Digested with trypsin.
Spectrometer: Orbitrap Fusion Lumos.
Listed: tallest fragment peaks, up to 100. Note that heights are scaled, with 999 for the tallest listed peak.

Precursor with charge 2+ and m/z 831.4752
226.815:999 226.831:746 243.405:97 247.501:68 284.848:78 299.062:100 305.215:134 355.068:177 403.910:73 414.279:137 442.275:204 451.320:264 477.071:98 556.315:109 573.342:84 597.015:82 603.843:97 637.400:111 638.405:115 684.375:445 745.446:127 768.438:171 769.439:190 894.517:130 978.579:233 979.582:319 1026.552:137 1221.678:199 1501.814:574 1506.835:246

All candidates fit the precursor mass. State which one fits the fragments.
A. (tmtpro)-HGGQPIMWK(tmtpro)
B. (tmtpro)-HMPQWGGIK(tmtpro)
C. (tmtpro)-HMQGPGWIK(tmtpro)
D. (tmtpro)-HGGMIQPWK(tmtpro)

Answer: A
Matched fragment ions of the b and y series: 8 for A, 2 for B, 2 for C and 4 for D.

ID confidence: 99%
Marked peaks: 451.320 y1 | 637.400 y2 | 768.438 y3 | 978.579 y5 | 442.275 b1 | 556.315 b3 | 684.375 b4 | 894.517 b6 | 414.279 a1 | 305.215 whole tag